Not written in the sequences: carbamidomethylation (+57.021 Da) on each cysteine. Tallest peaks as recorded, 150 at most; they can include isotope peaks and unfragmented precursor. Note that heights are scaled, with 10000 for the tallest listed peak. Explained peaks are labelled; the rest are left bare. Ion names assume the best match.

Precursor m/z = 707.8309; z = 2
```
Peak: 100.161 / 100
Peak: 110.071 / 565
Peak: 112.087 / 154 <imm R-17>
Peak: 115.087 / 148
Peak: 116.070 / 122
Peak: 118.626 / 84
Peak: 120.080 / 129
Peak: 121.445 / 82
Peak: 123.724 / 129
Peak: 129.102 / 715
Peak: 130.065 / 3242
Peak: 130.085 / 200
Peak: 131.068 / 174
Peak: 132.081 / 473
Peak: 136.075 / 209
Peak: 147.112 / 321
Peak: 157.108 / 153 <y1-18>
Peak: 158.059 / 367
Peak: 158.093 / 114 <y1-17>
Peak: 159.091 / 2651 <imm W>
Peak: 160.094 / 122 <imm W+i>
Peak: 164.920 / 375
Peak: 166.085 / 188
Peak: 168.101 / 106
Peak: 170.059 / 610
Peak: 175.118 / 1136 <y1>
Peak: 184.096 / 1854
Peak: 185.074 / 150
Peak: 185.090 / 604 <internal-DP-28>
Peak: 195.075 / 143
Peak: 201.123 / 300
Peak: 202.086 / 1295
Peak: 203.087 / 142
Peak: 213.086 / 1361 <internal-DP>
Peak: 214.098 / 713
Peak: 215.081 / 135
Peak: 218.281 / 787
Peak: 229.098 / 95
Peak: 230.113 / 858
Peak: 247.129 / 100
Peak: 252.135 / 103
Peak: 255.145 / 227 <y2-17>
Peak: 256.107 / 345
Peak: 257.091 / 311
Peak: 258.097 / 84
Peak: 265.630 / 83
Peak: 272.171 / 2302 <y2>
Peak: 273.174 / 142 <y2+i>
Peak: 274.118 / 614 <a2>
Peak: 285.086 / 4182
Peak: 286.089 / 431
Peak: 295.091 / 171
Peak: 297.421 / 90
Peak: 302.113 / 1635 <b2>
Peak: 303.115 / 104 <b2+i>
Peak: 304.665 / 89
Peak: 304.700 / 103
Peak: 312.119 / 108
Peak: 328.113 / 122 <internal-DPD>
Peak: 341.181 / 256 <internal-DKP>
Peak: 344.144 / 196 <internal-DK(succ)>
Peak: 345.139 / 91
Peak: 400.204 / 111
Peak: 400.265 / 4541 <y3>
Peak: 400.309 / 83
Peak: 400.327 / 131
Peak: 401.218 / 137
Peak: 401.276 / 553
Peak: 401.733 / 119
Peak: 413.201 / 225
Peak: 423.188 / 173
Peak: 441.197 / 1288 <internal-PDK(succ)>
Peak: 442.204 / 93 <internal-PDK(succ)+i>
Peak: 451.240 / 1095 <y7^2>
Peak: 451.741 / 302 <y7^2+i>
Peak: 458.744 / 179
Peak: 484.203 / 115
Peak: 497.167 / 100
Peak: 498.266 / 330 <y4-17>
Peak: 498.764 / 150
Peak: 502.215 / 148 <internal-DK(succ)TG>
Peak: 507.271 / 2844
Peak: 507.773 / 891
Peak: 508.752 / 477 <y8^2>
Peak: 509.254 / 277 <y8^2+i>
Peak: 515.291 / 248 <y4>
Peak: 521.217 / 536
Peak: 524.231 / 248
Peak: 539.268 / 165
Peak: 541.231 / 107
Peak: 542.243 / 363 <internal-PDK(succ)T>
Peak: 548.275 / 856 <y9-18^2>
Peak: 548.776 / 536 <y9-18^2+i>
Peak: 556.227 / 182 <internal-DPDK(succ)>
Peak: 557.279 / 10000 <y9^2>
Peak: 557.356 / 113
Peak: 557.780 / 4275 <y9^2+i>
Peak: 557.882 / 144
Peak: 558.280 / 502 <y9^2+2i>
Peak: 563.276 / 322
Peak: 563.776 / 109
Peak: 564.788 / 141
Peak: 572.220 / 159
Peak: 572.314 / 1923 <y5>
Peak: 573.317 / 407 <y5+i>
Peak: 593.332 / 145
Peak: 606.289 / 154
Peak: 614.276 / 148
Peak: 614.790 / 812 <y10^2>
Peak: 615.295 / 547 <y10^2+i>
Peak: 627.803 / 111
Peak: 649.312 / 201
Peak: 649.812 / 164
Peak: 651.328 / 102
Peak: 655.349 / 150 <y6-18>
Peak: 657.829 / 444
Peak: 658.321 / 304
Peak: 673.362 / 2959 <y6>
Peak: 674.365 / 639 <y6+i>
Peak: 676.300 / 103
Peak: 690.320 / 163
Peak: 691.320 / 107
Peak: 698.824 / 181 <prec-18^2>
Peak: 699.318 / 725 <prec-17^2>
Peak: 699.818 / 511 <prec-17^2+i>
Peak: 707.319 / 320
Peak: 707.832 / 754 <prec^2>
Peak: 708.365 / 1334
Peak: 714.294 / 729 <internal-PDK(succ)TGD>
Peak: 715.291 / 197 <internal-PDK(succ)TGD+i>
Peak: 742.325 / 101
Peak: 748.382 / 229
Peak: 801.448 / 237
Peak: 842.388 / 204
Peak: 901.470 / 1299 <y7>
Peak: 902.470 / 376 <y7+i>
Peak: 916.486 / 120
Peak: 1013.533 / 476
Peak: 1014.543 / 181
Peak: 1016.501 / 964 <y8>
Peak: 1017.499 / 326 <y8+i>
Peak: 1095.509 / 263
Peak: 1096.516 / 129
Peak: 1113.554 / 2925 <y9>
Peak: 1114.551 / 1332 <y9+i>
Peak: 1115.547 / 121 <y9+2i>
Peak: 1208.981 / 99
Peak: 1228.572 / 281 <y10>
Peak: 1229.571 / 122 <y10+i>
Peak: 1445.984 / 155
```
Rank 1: WDPDK(succ)TGDKPR
ID confidence: very high
Molecular formula: C61H91N17O22
Calculated monoisotopic mass: 1413.6525 Da
Cleavages seen: 10 of 10
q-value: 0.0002
Protein's organism: Mus musculus
Observed mass: 1413.647 Da
Residues the ladder does not order: none

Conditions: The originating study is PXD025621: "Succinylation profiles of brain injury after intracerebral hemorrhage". Taxon: Mus musculus. Experimental condition: strain: C57BL/6; material: brain tissue; treatment: sham (saline injection); time: 3 days after surgery; extract: succinyllysine-enriched peptides. Digestion protease: trypsin. Which instrument and fragmentation? Q Exactive HF and HCD.